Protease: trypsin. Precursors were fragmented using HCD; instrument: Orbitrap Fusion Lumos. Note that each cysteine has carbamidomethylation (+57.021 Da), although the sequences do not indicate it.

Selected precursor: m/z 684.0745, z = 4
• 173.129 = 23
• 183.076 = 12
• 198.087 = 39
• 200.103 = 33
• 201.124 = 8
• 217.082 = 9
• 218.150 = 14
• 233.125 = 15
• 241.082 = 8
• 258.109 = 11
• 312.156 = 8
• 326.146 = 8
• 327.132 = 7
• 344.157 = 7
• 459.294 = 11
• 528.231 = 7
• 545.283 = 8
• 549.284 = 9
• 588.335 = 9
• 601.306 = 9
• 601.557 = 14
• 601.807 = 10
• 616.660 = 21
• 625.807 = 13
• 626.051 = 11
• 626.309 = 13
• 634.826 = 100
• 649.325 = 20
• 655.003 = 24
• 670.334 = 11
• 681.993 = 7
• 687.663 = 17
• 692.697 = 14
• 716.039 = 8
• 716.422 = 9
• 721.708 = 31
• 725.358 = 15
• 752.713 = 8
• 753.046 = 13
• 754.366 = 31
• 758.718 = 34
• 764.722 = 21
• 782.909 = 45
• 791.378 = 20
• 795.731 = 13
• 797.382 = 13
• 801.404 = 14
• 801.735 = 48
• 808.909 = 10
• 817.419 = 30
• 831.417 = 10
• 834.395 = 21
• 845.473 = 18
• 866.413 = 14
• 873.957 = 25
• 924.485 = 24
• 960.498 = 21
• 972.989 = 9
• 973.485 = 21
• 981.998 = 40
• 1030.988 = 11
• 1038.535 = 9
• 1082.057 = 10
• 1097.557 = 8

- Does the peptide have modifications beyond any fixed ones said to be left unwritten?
  Reportable modification: yes; phosphorylation on S11.

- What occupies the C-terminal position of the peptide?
  Lysine, K.

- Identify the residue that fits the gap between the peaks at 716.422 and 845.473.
  Here the gap is 129.051, a match for glutamate (E) with its residue mass of 129.043.

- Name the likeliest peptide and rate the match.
  * GSAQESLDTIS[Phospho]PKNQHDEKELQAK, 99%

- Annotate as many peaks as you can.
  782.91	y13²⁺
982.00	y17-H3PO4²⁺
198.09	b3-H2O
200.10	internal AQ
754.37	y19³⁺
817.42	y14-H3PO4²⁺
873.96	y15-H3PO4²⁺
924.49	y16-H3PO4²⁺
960.50	y8
973.49	y16²⁺
649.33	y16³⁺
845.47	y7
687.66	y17³⁺
725.36	y18³⁺
866.41	y14²⁺
218.15	y2
797.38	y20³⁺
459.29	y4
670.33	y11²⁺
258.11	internal QE
1030.99	y17²⁺
1082.06	y19-H3PO4²⁺
588.34	y5
1038.54	y18-H3PO4²⁺
716.42	y6
217.08	internal ES
549.28	y9²⁺
1097.56	y9
326.15	b4-H2O
201.12	y2-NH3
327.13	b4-NH3
344.16	b4

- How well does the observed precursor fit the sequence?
  Compared with the calculated m/z (684.0736), the error amounts to +1.3 ppm.

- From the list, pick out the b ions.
  b4.